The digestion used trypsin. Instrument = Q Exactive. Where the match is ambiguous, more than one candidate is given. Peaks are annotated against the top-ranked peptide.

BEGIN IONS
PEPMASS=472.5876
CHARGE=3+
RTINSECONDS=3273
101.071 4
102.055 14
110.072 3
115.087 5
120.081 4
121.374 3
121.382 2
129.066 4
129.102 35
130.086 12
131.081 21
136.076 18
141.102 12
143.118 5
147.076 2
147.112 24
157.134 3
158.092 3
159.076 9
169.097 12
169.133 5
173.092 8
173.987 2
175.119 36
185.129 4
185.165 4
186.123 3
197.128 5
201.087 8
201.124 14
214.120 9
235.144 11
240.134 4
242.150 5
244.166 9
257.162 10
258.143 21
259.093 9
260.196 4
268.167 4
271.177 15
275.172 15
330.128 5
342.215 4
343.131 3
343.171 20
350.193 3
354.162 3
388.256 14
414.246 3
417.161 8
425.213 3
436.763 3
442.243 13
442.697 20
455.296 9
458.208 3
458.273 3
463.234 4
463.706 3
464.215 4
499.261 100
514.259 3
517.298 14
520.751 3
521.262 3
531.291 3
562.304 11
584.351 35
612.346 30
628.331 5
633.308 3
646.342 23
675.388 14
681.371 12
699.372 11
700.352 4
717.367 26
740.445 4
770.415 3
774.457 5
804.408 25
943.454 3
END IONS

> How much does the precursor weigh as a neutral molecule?
1414.741 Da [(m/z − 1.00728) × 3].

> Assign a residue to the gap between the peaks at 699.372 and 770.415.
The gap comes to 71.043. The residue that fits is alanine (A), residue mass 71.037.

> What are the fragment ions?
m/z 147.112: y1 +K
m/z 275.172: y2 +Q
m/z 388.256: y3 +I
m/z 517.298: y4 +E
m/z 646.342: y5 +E
m/z 717.367: y6 +A
m/z 804.408: y7 +S
m/z 343.171: b3 +RGE
m/z 442.243: b4 +V
m/z 499.261: b5 +G
m/z 612.346: b6 +L
m/z 699.372: b7 +S
m/z 350.193: b7++
m/z 770.415: b8 +A
m/z 129.102: y1-H2O
m/z 130.086: y1-NH3
m/z 257.162: y2-H2O
m/z 258.143: y2-NH3
m/z 628.331: y5-H2O
m/z 700.352: y6-NH3
m/z 425.213: b4-NH3
m/z 681.371: b7-H2O
m/z 414.246: a4
m/z 584.351: a6
m/z 131.081: internal SA-CO
m/z 159.076: internal SA
m/z 173.092: internal AE-CO
m/z 201.087: internal AE
m/z 201.124: internal LS
m/z 242.150: internal IQ
m/z 259.093: internal EE
m/z 330.128: internal AEE
m/z 417.161: internal SAEE
m/z 101.071: imm Q
m/z 102.055: imm E

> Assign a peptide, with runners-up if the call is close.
{"RGEVGLSAEEIQK": "99%"}

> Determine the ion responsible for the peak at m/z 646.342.
The peak at m/z 646.342 is assigned to y5, which represents the last 5 residues (EEIQK), charge 1+.